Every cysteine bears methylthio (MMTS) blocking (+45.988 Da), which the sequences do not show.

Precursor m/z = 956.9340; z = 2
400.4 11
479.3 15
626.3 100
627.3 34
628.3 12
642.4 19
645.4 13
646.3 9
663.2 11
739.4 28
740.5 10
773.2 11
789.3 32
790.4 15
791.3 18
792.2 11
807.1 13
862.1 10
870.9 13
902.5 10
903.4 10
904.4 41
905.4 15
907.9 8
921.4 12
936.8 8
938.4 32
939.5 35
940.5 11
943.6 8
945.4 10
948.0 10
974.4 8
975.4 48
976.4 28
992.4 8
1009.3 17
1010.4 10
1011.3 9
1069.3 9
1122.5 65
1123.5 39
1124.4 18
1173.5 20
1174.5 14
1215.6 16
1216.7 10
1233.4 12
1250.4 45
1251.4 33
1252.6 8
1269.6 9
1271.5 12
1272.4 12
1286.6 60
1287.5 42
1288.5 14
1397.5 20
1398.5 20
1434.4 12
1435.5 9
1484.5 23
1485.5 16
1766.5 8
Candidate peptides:
1) GDQQSFQFADFYNFAK - 90%
PTMs: none
Monoisotopic mass: 1911.8428 Da
Precursor error: +5.6 ppm
Bond coverage: 11 of 15
Measured neutral mass: 1911.853 Da
Order taken from the database: G1-D2, N13-A15
Assignments:
m/z 479.3: y4 or y8-H2O++
m/z 642.4: y5
m/z 663.2: b6
m/z 773.2: b7-H2O
m/z 789.3: y6
m/z 790.4: y6 M+1
m/z 791.3: b7
m/z 792.2: b7 M+1
m/z 870.9: y14++
m/z 904.4: y7
m/z 905.4: y7 M+1
m/z 921.4: b8-NH3
m/z 938.4: b8
m/z 948.0: p-H2O++
m/z 975.4: y8
m/z 976.4: y8 M+1
m/z 1009.3: b9
m/z 1010.4: b9 M+1
m/z 1122.5: y9
m/z 1123.5: y9 M+1
m/z 1250.4: y10
m/z 1251.4: y10 M+1
m/z 1271.5: b11
m/z 1272.4: b11 M+1
m/z 1397.5: y11
m/z 1398.5: y11 M+1
m/z 1434.4: b12
m/z 1435.5: b12 M+1
m/z 1484.5: y12
m/z 1485.5: y12 M+1
m/z 1766.5: b15

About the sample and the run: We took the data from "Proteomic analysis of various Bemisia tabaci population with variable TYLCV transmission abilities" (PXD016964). Source species: Bemisia tabaci. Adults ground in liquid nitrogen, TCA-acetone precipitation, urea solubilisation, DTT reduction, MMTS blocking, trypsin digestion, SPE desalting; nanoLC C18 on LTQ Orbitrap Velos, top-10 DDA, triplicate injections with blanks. Proteolytic enzyme: trypsin. Recorded on LTQ Orbitrap Velos. Fragment masses are of low resolution, good to about 0.5 m/z.